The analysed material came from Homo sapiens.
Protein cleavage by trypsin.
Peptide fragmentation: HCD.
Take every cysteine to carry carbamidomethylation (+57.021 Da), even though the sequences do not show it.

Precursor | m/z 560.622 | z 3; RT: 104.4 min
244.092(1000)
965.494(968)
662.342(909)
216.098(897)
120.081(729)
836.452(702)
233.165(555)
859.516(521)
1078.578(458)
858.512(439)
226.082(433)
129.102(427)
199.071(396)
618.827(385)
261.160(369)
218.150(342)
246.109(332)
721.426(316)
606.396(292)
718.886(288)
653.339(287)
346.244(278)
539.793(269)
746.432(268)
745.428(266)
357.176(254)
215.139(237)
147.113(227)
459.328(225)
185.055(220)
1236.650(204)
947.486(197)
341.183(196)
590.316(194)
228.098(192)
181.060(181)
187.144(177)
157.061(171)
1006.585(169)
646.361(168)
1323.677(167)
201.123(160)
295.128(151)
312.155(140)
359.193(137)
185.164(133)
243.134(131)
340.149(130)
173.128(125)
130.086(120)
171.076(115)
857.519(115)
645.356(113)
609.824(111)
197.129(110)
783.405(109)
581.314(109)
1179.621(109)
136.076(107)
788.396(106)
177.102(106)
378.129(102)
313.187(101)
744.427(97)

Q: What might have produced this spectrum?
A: NEISGTLEDDFLKAK, 0.99

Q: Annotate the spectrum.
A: {"244.092": "b2", "965.494": "y8", "662.342": "y12++", "216.098": "a2", "120.081": "Imm-F", "836.452": "y7", "233.165": "internal FL-CO", "1078.578": "y9", "226.082": "b2-H2O", "129.102": "y1-H2O", "618.827": "y11++", "261.160": "internal FL", "218.150": "y2", "246.109": "internal SGT", "721.426": "y6", "606.396": "y5", "718.886": "y13++", "653.339": "y12-H2O++", "346.244": "y3", "539.793": "y9++", "357.176": "b3", "215.139": "internal TL", "147.113": "y1", "459.328": "y4", "1236.650": "y11", "947.486": "y8-H2O", "590.316": "y10++", "228.098": "internal SGT-H2O", "187.144": "internal TL-CO", "1323.677": "y12", "201.123": "y2-NH3", "359.193": "internal ISGT", "243.134": "internal EI", "340.149": "b3-NH3", "130.086": "y1-NH3", "609.824": "y11-H2O++", "197.129": "internal TL-H2O", "783.405": "y14++", "581.314": "y10-H2O++", "1179.621": "y10", "378.129": "internal DDF"}

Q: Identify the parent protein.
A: Uncharacterized protein NKAPD1 (NKAPD1, Q6ZUT1), residues 77 to 91.